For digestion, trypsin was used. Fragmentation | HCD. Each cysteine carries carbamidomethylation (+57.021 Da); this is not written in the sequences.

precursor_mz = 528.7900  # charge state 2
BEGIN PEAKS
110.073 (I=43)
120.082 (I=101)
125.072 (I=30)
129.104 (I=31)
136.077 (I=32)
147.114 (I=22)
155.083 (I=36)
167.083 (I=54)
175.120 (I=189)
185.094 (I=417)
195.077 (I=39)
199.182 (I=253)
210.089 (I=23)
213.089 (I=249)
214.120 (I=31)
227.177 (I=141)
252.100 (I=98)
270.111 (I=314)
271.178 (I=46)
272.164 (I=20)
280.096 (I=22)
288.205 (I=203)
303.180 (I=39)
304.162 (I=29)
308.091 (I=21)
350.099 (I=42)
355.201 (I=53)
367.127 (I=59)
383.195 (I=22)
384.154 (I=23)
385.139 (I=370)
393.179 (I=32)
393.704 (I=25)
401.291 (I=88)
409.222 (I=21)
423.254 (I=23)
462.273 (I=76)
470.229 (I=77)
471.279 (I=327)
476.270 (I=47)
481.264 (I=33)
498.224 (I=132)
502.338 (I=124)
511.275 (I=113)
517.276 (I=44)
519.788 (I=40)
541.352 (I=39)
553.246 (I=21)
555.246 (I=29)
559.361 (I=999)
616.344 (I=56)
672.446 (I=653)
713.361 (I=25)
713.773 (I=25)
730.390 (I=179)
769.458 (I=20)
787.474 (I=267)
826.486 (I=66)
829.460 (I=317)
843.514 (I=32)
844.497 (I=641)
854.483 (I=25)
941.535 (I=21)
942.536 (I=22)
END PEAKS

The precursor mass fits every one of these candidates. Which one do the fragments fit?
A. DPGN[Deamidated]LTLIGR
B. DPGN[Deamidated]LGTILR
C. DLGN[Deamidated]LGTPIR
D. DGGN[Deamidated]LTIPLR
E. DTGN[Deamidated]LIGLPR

B fits best.

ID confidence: 99%
Annotation: {"155.08": "int. PG", "175.12": "y1", "185.09": "a2", "195.08": "b2-H2O", "199.18": "int. IL-CO", "213.09": "b2", "227.18": "int. IL", "252.10": "b3-H2O", "270.11": "b3", "271.18": "y2-NH3", "272.16": "int. LGT", "288.21": "y2", "367.13": "b4-H2O", "383.20": "int. PGN[Deamidated]L", "385.14": "b4", "401.29": "y3", "462.27": "y9-H2O++", "470.23": "a5", "471.28": "y9++", "498.22": "b5", "502.34": "y4", "519.79": "precursor-H2O++", "541.35": "y5-H2O", "555.25": "b6", "559.36": "y5", "672.45": "y6", "769.46": "y7-H2O", "787.47": "y7", "826.49": "y8-H2O", "844.50": "y8"}